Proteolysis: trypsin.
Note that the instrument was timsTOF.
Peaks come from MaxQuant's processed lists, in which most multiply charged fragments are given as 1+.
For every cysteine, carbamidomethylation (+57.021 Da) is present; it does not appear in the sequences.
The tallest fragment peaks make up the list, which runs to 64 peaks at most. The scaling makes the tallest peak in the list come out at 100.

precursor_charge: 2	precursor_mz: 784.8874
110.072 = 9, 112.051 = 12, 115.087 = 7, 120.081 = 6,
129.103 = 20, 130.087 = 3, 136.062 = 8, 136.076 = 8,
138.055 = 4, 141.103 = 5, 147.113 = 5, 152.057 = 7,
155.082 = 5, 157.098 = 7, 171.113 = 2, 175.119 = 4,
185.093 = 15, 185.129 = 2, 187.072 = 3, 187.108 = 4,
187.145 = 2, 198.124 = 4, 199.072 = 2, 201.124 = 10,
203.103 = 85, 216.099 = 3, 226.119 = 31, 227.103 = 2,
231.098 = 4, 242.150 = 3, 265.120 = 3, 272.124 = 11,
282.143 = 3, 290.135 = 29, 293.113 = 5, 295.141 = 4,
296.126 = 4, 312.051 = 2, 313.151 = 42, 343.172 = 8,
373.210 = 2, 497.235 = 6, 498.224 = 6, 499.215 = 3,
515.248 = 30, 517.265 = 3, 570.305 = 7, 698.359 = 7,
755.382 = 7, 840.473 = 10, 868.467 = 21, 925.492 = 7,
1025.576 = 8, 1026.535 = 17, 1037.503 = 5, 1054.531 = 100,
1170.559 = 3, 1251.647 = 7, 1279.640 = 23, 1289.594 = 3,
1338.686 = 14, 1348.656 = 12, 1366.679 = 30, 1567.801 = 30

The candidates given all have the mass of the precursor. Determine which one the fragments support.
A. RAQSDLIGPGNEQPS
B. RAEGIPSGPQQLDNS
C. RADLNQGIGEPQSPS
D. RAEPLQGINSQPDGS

Choice C (RADLNQGIGEPQSPS).

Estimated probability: 0.99
Annotation: 171.11: GI internal; 185.09: y2-H2O; 187.07: AD internal; 198.12: PQ-CO internal; 203.10: y2; 216.10: QS internal; 226.12: PQ internal; 227.10: EP internal; 272.12: y3-H2O; 290.14: y3; 295.14: PQS-H2O internal; 313.15: PQS internal; 343.17: b3; 497.24: y5-H2O; 498.22: y5-NH3; 515.25: y5; 570.31: b5; 698.36: b6; 755.38: b7; 840.47: a8; 868.47: b8; 925.49: b9; 1026.54: a10; 1037.50: b10-NH3; 1054.53: b10; 1251.65: a12; 1279.64: b12; 1338.69: a13; 1348.66: b13-H2O; 1366.68: b13